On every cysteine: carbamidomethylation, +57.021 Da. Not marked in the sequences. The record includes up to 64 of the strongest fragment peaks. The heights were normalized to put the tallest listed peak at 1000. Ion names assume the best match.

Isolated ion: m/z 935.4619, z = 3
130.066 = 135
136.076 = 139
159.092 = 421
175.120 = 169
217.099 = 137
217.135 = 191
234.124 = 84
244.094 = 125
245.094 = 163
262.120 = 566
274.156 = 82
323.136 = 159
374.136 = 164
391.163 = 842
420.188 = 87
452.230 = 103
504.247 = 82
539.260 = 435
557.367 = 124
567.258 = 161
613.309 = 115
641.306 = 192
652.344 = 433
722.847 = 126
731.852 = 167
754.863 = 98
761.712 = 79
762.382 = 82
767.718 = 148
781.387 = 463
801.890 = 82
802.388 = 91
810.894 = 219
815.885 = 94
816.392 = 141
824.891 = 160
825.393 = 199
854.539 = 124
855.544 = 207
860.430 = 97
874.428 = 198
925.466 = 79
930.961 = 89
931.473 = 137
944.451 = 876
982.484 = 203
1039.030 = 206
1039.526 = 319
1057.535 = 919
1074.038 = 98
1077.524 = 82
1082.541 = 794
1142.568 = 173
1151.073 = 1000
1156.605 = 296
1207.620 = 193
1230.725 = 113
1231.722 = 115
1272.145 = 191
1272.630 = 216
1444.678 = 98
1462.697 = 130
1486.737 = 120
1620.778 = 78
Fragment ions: 1151.073 is y19^2+ | 1057.535 is y8 | 944.451 is y7 | 391.163 is b3 | 1082.541 is y18^2+ | 262.120 is b2 | 781.387 is y6 | 539.260 is y4 | 652.344 is y5 | 159.092 is imm(W) | 1039.526 is y8-18 | 1156.605 is y9 | 1039.030 is y17^2+ | 982.484 is y16^2+ | 825.393 is b14^2+ isotope | 874.428 is b15^2+ | 1207.620 is y20^2+ | 641.306 is b5 | 1272.145 is y21^2+ | 1142.568 is y19-17^2+ | 175.120 is y1 | 731.852 is b13^2+ | 374.136 is b3-17 | 245.094 is b2-17 | 824.891 is b14^2+ | 816.392 is b14-18^2+ isotope | 136.076 is imm(Y) | 1462.697 is b13 | 722.847 is b13-18^2+ | 244.094 is internal NE | 1486.737 is y12 | 613.309 is a5 | 452.230 is y3 | 1444.678 is b13-18 | 1074.038 is y18-17^2+ | 815.885 is b14-18^2+ | 234.124 is a2 | 504.247 is b4 | 925.466 is y15^2+
Suggested sequence: FNEIHSLNVLEGSWVLYELSNYR, carrying a sodium ion in place of a proton (+21.982 Da) at an undetermined site, highly likely, 90%
Species: Homo sapiens

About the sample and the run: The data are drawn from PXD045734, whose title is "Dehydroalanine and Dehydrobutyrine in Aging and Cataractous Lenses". organism=Homo sapiens. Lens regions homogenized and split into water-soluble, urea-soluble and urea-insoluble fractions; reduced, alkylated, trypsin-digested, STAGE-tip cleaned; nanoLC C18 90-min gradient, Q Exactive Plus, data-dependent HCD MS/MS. Conditions of this sample: material: lens fiber cells; extract: urea-insoluble fraction. Digestion protease: trypsin. Fragmentation used: HCD.